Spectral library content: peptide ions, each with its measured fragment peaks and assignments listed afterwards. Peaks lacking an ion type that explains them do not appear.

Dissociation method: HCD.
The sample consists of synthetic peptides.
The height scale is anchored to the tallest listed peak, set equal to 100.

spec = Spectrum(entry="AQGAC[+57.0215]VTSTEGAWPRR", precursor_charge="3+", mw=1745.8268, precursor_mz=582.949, mz_values=np.array([112.086, 133.043, 159.091, 172.107, 173.129, 175.119, 183.076, 200.103, 201.123, 240.098, 257.124, 289.096, 371.709, 411.248, 428.272, 486.754, 530.270, 580.794, 597.326, 614.350, 630.329, 701.340, 701.831, 710.344, 725.387, 742.413, 745.862, 765.366, 774.373, 829.890, 854.423, 1042.502, 1059.526, 1143.551, 1160.571]), intensity_values=np.array([2, 6, 2, 1, 2, 9, 13, 13, 2, 3, 9, 6, 5, 4, 3, 2, 7, 28, 2, 2, 17, 2, 2, 29, 4, 4, 11, 4, 100, 12, 3, 3, 2, 5, 2]), ion=["R-NH3 immonium", "C(cam) immonium", "W immonium", "a2", "int(VT-CO)", "y1", "b2-NH3", "b2", "int(VT)", "b3-NH3", "b3", "int(GAC[+57.0215])", "y6²⁺", "y3-NH3", "y3", "y8²⁺", "y9²⁺", "y10²⁺", "y4-NH3", "y4", "y11²⁺", "y12-H2O²⁺", "y12-NH3²⁺", "y12²⁺", "y6-NH3", "y6", "y13²⁺", "y14-H2O²⁺", "y14²⁺", "y15-NH3²⁺", "y7-NH3", "y9-NH3", "y9", "y10-NH3", "y10"])
Posterior probability: 0.99

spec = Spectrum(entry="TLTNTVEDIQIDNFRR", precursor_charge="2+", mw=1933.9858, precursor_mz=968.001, mz_values=np.array([112.087, 175.119, 187.144, 198.087, 215.139, 216.097, 299.135, 317.148, 412.219, 418.218, 513.266, 531.296, 575.306, 580.301, 588.812, 592.332, 612.339, 653.330, 690.336, 707.362, 753.391, 803.414, 810.410, 856.401, 860.937, 874.415, 917.470, 931.473, 959.002, 959.488, 1043.574, 1044.562, 1061.586, 1159.588, 1176.621, 1288.629, 1305.651, 1387.680, 1404.724, 1488.745]), intensity_values=np.array([8, 46, 47, 6, 30, 21, 16, 14, 8, 6, 14, 100, 25, 7, 26, 68, 11, 7, 15, 9, 13, 13, 15, 6, 23, 11, 6, 19, 33, 56, 7, 16, 30, 16, 6, 25, 7, 13, 6, 8]), ion=["R-NH3 immonium", "y1", "a2", "int(TN-H2O)", "b2", "int(TN)", "int(TNT-H2O)", "int(TNT)", "b4-H2O", "int(NFR)", "b5-H2O", "y8²⁺", "y4-NH3", "y9-NH3²⁺", "y9²⁺", "y4", "b6-H2O", "y10²⁺", "y5-NH3", "y5", "y12²⁺", "y6-NH3", "y13²⁺", "b8-H2O", "y14²⁺", "b8", "y15²⁺", "y7-NH3", "parent-H2O²⁺", "parent-NH3²⁺", "y8-H2O", "y8-NH3", "y8", "y9-NH3", "y9", "y10-NH3", "y10", "y11-NH3", "y11", "y12-NH3"])
Posterior probability: 0.99